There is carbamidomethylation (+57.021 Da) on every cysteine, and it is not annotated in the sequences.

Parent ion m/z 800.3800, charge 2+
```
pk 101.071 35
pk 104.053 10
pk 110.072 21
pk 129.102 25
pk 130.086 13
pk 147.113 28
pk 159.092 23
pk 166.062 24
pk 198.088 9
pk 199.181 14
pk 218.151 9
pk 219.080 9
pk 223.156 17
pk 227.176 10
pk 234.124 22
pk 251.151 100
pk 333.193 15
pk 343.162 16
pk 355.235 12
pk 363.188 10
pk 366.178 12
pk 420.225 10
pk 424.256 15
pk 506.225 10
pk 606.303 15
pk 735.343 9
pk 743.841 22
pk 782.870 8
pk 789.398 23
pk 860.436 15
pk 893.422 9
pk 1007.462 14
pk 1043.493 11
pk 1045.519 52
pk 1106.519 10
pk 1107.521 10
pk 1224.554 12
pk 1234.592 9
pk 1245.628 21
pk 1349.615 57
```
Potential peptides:
* LHN(deam)QVNGTEWSWK, probability 99%
Modifications: deamidation on N3
Molecular formula: C72H102N20O22
Theoretical neutral mass: 1598.7478 Da
Mass error: -1.4 ppm
Intensity explained: 61%
Taxon: Homo sapiens
Stretches of unproven order: G7-T8
Labelled peaks: 251.151 [b2], 1349.615 [y11], 101.071 [Q immonium], 147.113 [y1], 129.102 [y1-H2O], 159.092 [W immonium], 743.841 [y12^2], 110.072 [H immonium], 223.156 [a2], 343.162 [internal-N(deam)QV], 606.303 [y4], 333.193 [y2], 1007.462 [y8], 130.086 [y1-NH3], 366.178 [b3], 1107.521 [y9+i], 1106.519 [y9], 420.225 [y3], 1234.592 [y10], 893.422 [y7], 735.343 [y5]

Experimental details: organism=Homo sapiens. Enzyme used for proteolysis: trypsin. Fragmented using HCD.